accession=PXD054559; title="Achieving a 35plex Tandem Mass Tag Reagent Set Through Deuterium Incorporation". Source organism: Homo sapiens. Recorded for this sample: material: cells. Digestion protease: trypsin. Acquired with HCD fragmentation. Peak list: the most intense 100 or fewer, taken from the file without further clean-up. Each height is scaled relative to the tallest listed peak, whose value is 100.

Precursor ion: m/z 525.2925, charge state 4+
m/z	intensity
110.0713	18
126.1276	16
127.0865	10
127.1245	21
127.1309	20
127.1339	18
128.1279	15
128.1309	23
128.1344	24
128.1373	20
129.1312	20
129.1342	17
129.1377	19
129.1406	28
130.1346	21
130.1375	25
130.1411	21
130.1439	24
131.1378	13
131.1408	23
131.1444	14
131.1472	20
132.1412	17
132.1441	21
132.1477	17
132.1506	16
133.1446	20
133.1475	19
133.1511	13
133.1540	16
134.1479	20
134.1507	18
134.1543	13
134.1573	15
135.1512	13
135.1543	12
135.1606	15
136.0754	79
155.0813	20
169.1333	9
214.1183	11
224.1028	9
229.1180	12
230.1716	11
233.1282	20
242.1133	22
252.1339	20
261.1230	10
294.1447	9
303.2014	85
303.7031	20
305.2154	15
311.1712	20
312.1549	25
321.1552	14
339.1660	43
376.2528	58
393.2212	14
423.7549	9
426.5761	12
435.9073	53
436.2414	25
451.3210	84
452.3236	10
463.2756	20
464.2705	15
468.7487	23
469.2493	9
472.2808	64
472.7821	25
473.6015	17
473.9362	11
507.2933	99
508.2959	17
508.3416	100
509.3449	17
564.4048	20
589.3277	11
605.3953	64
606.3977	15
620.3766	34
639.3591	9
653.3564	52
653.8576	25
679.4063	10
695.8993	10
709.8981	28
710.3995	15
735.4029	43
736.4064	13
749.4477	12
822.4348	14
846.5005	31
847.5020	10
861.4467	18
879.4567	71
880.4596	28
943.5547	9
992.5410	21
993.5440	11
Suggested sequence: (+304.21)-AMLDSGIYPPGSPGK(+304.21)
ID confidence: 99%
Modified residues: a TMTpro tag on the N-terminus and a TMTpro tag on K15
Elemental formula: C82[13C]14H154N18[15N]4O27S
Calculated mass: 2097.1426 Da
Precursor error: -0.8 ppm
Share of listed intensity explained: 80%
Bond coverage: 13 of 14
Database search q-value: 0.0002
Observed mass: 2097.141 Da
Stretches of unproven order: G11-S12
Fragment assignments:
* 126.1276 = tag reporter
* 127.0865 = internal PG-CO
* 127.1245 = tag reporter
* 127.1309 = tag reporter
* 127.1339 = tag reporter
* 128.1279 = tag reporter
* 128.1309 = tag reporter
* 128.1344 = tag reporter
* 128.1373 = tag reporter
* 129.1312 = tag reporter
* 129.1342 = tag reporter
* 129.1377 = tag reporter
* 129.1406 = tag reporter
* 130.1346 = tag reporter
* 130.1375 = tag reporter
* 130.1411 = tag reporter
* 130.1439 = tag reporter
* 131.1378 = tag reporter
* 131.1408 = tag reporter
* 131.1444 = tag reporter
* 131.1472 = tag reporter
* 132.1412 = tag reporter
* 132.1441 = tag reporter
* 132.1477 = tag reporter
* 132.1506 = tag reporter
* 133.1446 = tag reporter
* 133.1475 = tag reporter
* 133.1511 = tag reporter
* 133.1540 = tag reporter
* 134.1479 = tag reporter
* 134.1507 = tag reporter
* 134.1543 = tag reporter
* 134.1573 = tag reporter
* 135.1512 = tag reporter
* 135.1543 = tag reporter
* 135.1606 = tag reporter
* 136.0754 = Imm-Y
* 155.0813 = internal PG
* 224.1028 = internal PGS-H2O
* 229.1180 = internal LD
* 233.1282 = internal YP-CO
* 242.1133 = internal PGS
* 252.1339 = internal PPG
* 261.1230 = internal YP
* 303.2014 = y3++
* 303.7031 = y3++ isotope
* 305.2154 = tag ion
* 339.1660 = internal PPGS
* 376.2528 = b1
* 423.7549 = y6++
* 451.3210 = y1
* 452.3236 = y1 isotope
* 463.2756 = y7-H2O++
* 472.2808 = y7++
* 472.7821 = y7++ isotope
* 507.2933 = b2
* 508.2959 = b2 isotope
* 508.3416 = y2
* 509.3449 = y2 isotope
* 605.3953 = y3
* 606.3977 = y3 isotope
* 620.3766 = b3
* 735.4029 = b4
* 736.4064 = b4 isotope
* 749.4477 = y5
* 822.4348 = b5
* 846.5005 = y6
* 847.5020 = y6 isotope
* 861.4467 = b6-H2O
* 879.4567 = b6
* 880.4596 = b6 isotope
* 943.5547 = y7
* 992.5410 = b7
* 993.5440 = b7 isotope